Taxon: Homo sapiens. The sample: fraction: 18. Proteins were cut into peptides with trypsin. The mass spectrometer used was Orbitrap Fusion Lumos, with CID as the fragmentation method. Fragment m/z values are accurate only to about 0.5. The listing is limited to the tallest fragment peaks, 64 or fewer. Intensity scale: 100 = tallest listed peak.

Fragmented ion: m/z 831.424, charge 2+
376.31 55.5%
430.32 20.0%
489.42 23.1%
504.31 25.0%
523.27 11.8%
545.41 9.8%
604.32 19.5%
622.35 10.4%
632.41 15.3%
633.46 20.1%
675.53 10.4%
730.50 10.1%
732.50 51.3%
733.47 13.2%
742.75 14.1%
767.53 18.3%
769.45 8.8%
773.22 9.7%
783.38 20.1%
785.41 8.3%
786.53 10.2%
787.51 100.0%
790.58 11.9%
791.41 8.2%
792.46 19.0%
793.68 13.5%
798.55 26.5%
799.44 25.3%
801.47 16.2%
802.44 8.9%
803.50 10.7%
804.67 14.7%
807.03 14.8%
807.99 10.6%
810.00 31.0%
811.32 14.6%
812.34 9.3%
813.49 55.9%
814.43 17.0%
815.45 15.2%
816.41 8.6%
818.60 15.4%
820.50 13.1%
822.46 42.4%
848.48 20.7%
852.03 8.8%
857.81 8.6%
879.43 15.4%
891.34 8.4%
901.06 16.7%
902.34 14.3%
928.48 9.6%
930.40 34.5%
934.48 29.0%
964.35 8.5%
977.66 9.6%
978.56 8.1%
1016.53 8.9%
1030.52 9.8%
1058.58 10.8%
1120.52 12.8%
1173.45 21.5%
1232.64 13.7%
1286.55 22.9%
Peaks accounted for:
376.31 y1+ +K(+229.16)
489.42 y2+ +L
732.50 y4+ +QD
879.43 y5+ +F
1030.52 y6+ +C(+47.98)
1232.64 y8+ +DS
430.32 b2+ +(+229.16)-TV
545.41 b3+ +D
632.41 b4+ +S
783.38 b5+ +C(+47.98)
930.40 b6+ +F
1058.58 b7+ +Q
1173.45 b8+ +D
1286.55 b9+ +L
604.32 y3+ or a4+
822.46 precursor-H2O++
733.47 y4+ isotope
Call: (+229.16)-TVDSC(+47.98)FQDLK(+229.16) [90%]
Mods: a TMT 6/10/11-plex tag on the N-terminus, trioxidation on C5 and a TMT 6/10/11-plex tag on K10; Theoretical neutral mass: 1660.8384 Da; Explained intensity: 34%; Cleavages seen: 8 of 9; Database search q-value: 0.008; Protein: Leucine zipper transcription factor-like protein 1 (LZTFL1, Q9NQ48); Protein's organism: Homo sapiens; Observed mass: 1660.833 Da